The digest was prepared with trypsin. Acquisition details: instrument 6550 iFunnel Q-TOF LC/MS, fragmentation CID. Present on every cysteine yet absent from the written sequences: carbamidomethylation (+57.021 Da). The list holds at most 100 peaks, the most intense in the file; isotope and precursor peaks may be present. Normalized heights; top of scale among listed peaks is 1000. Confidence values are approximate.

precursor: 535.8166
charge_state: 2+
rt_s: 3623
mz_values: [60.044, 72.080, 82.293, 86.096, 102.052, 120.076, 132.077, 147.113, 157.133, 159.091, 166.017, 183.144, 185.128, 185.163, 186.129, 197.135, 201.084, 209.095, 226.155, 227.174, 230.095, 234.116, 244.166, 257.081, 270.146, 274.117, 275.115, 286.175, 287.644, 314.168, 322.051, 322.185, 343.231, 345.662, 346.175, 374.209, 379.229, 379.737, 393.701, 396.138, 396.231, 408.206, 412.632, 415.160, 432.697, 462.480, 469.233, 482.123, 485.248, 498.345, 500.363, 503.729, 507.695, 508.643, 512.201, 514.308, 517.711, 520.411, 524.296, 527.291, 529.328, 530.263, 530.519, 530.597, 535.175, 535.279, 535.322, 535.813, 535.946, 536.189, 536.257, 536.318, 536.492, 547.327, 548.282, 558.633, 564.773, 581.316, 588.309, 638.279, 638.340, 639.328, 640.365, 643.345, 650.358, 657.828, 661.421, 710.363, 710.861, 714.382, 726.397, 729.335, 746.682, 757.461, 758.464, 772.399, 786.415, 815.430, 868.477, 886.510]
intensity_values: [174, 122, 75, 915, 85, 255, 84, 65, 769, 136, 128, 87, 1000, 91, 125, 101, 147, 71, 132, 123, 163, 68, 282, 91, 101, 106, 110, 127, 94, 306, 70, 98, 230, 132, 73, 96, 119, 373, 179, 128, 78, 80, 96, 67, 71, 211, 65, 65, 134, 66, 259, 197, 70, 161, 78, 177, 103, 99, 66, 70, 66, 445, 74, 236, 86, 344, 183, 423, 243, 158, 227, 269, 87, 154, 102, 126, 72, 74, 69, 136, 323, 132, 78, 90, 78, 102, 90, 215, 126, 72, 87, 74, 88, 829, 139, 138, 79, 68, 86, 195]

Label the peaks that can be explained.
imm V at 72.080; imm L/I at 86.096; y1 at 147.113; a2 at 157.133; b2 at 185.128; b2 isotope at 186.129; y2-H2O at 226.155; y2 at 244.166; a3 at 286.175; b3 at 314.168; y3 at 343.231; y7++ at 379.229; p++ at 535.813; y5 at 547.327; y7 at 757.461; y7 isotope at 758.464; y8-H2O at 868.477; y8 at 886.510

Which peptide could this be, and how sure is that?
{"LAEPLGFVPK": "99%"}